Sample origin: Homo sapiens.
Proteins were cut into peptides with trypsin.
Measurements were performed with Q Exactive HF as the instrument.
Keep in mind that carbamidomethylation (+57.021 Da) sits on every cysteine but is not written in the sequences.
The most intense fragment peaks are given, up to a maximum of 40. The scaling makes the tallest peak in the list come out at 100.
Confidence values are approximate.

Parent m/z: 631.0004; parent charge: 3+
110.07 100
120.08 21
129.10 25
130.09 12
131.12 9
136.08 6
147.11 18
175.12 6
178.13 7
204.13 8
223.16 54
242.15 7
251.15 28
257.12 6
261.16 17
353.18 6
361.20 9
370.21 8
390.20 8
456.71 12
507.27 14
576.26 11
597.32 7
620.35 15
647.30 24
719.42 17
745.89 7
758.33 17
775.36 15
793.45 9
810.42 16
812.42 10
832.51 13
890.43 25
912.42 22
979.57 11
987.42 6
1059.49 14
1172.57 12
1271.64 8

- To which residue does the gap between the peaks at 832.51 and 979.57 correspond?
  Between the peaks lies a gap of 147.06, matching phenylalanine (F), for which the residue mass is 147.07.

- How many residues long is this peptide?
  Number of residues: 17.

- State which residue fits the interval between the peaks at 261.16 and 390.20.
  The interval measures 129.04 and matches glutamate (E), residue mass 129.04.

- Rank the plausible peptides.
  HIQQIVLFHQAGEEGGK [high, 99%]

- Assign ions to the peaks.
  147.11,y1
204.13,y2
261.16,y3
390.20,y4
576.26,y6
647.30,y7
775.36,y8
912.42,y9
456.71,y9^2+
1059.49,y10
1172.57,y11
1271.64,y12
251.15,b2
507.27,b4
620.35,b5
719.42,b6
832.51,b7
979.57,b8
129.10,y1-H2O
130.09,y1-NH3
758.33,y8-NH3
812.42,y15-NH3^2+
361.20,b3-H2O
223.16,a2
242.15,int. IQ
257.12,int. QQ
370.21,int. IQQ
110.07,immonium H
120.08,immonium F

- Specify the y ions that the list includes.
  y1, y2, y3, y4, y6, y7, y8, y9, y10, y11 and y12.

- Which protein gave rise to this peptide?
  Coiled-coil domain-containing protein 80 (CCDC80, Q76M96), residues 183 to 199.